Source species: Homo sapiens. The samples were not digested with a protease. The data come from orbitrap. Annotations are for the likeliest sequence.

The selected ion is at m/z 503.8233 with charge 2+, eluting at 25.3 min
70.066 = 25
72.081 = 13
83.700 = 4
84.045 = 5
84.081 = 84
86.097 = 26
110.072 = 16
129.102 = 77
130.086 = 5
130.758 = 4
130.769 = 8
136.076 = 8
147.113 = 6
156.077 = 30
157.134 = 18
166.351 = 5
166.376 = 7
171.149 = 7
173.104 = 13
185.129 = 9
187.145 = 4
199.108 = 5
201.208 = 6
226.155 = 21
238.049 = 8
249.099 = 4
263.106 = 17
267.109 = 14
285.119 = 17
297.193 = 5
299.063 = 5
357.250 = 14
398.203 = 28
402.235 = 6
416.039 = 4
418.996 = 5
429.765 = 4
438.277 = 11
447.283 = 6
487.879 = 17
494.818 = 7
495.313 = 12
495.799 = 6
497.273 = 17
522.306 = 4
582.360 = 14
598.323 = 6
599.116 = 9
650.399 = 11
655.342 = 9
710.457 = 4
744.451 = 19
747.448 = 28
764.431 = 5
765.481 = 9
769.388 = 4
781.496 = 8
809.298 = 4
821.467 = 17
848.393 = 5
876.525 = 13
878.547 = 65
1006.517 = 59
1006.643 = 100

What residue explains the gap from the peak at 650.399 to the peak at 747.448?
Subtraction gives 97.049, which matches the residue mass of proline (P) (97.053).

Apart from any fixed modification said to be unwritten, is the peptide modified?
No reportable modification.

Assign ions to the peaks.
imm. P (70.066) | imm. Q-17 (84.045) | imm. K-17 (84.081) | imm. L/I (86.097) | b2 (226.155) | b3 (297.193) | y3 (357.250) | b8-17^2 (429.765) | b8^2 (438.277) | precursor-18^2 (494.818) | precursor-17^2 (495.313) | internal PAKPQ (522.306) | y5 (582.360) | b6 (650.399) | y6 (710.457) | b7 (747.448) | y7 (781.496) | y8 (878.547) | precursor (1006.643)

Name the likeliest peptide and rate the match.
{"KPAKPQPKL": "95%"}

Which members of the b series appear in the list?
b2, b3, b6, b7 and b8.